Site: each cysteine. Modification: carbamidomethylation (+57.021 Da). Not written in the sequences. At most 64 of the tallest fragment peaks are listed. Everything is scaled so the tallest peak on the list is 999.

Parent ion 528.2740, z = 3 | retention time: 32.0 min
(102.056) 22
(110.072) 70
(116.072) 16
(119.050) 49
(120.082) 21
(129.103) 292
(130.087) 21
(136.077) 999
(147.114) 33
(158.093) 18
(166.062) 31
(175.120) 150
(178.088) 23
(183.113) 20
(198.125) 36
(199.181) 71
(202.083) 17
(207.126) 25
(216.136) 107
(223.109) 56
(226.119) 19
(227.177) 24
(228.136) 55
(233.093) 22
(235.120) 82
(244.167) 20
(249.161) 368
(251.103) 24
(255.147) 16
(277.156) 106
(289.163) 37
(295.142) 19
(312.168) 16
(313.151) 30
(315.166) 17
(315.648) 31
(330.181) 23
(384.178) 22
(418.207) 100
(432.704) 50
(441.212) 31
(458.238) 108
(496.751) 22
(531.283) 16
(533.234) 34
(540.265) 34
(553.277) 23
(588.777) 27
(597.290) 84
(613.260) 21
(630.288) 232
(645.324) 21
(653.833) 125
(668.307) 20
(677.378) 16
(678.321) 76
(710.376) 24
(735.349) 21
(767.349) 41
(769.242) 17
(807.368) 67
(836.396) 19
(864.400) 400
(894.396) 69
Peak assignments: [(175.120, "y1 +R"), (418.207, "y3 +QD"), (533.234, "y4 +D"), (630.288, "y5 +P"), (315.648, "y5^2"), (767.349, "y6 +H"), (384.178, "y6^2"), (864.400, "y7 +P"), (432.704, "y7^2"), (496.751, "y8^2 +K"), (540.265, "y9^2 +S"), (597.290, "y10^2 +N"), (653.833, "y11^2 +L"), (710.376, "y12^2 +L"), (277.156, "b2 +YL"), (158.093, "y1-NH3"), (613.260, "y5-NH3"), (588.777, "y10-NH3^2"), (645.324, "y11-NH3^2"), (249.161, "a2"), (198.125, "SK-H2O internal"), (199.181, "LL-CO internal"), (202.083, "NS internal"), (207.126, "PH-CO internal"), (216.136, "SK internal"), (227.177, "LL internal"), (228.136, "LN internal"), (235.120, "PH internal"), (312.168, "NSK-H2O internal"), (315.166, "LNS internal"), (330.181, "NSK internal"), (110.072, "immonium H"), (136.077, "immonium Y")]
Best hit: YLLNSKPHPDQDR
Reliability: confident, 99%
Other candidates: -
Formula: C69H107N21O22 | Theoretical neutral mass: 1581.7900 Da | Error: +6.4 ppm | Intensity explained: 73% | Bond coverage: 11 of 12 | Organism: Candida albicans | Measured neutral mass: 1581.800 Da | Residues the ladder does not order: Q11-D12

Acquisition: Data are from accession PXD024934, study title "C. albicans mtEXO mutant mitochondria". The sample was taken from Candida albicans. Conditions of this sample: material: isolated mitochondria; extract: FASP trypsin digest. Digestion enzyme: trypsin. Instrument used: LTQ Orbitrap Elite. Fragmentation used: HCD.